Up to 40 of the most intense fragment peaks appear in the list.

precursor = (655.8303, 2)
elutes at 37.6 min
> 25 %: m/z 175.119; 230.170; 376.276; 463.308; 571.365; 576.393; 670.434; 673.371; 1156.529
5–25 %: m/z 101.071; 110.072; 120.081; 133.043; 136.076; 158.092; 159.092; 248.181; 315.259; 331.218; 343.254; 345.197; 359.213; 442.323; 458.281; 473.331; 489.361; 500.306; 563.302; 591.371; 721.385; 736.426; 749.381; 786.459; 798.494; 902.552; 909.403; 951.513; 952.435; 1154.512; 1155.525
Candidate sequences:
1. [TMT6plex]-EGFWC[Carbamidomethyl]LNR - 99%
Modified residues: a TMT 6/10/11-plex tag on the N-terminus and carbamidomethylation on C5; Molecular formula: C56[13C]4H88N15[15N]O15S; Theoretical neutral mass: 1309.6440 Da; Mass error: +1.5 ppm; Share of listed intensity explained: 30%; Bond coverage: 5 of 7; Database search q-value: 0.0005; Source protein: Cartilage intermediate layer protein 1 (CILP, O75339); Species: Homo sapiens
Ions assigned: immonium F 120.081 | immonium C(cam) 133.043 | y1-NH3 158.092 | immonium W 159.092 | y1 175.119 | whole tag 230.170 | a1 331.218 | b1 359.213 | b3 563.302 | a4 721.385 | b4 749.381 | b5 909.403 | y7 952.435

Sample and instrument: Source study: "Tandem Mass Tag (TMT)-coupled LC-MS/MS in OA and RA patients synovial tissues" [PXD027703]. Taxonomy: Homo sapiens. The proteins underwent trypsin digestion. Data were collected with HCD fragmentation on Q Exactive.